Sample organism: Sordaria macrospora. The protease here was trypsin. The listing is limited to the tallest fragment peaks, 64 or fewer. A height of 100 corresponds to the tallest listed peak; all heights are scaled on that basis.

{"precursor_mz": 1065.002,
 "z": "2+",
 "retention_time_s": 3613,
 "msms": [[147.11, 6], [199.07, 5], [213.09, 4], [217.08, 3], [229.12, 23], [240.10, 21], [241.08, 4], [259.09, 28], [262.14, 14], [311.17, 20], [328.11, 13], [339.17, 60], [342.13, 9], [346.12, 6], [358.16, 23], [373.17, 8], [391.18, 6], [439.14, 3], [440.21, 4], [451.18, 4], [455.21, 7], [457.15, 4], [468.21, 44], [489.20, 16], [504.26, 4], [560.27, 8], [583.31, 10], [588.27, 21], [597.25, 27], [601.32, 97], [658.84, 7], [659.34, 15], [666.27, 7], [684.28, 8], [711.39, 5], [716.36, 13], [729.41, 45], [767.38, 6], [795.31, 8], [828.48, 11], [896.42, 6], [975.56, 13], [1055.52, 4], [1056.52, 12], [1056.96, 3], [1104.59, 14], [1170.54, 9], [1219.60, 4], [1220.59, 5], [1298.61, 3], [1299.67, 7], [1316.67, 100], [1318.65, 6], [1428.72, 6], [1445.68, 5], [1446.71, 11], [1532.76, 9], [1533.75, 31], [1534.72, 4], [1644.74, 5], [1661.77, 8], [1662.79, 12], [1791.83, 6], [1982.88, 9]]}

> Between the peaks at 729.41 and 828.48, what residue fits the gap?
Here the gap is 99.07, a match for valine (V) with its residue mass of 99.07.

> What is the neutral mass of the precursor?
2127.989 Da, the result of (m/z minus 1.00728) times 2.

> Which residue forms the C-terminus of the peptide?
Lysine (K).

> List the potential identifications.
{"[Gln->pyro-Glu]-QQVEESEPDEFVKPLEDK": "almost certain, 99%"}

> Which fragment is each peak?
y1 (147.11); internal ES-H2O (199.07); internal PD (213.09); internal ES (217.08); internal VE (229.12); b2 (240.10); internal EE-H2O (241.08); internal EE (259.09); y2 (262.14); a3 (311.17); internal EES-H2O (328.11); b3 (339.17); internal EPD (342.13); internal EES (346.12); internal VEE (358.16); y3-H2O (373.17); y3 (391.18); a4 (440.21); b4-NH3 (451.18); internal PLED (455.21); b4 (468.21); internal PDEF (489.20); y4 (504.26); y5-H2O (583.31); internal PDEFV (588.27); b5 (597.25); y5 (601.32); y11^2 (658.84); b6-H2O (666.27); b6 (684.28); y6-H2O (711.39); internal PDEFVK (716.36); y6 (729.41); b7-H2O (795.31); y7 (828.48); y8 (975.56); y9 (1104.59); y11 (1316.67); y13 (1532.76); y14-NH3 (1644.74); y14 (1661.77); y14+i (1662.79); b17 (1982.88)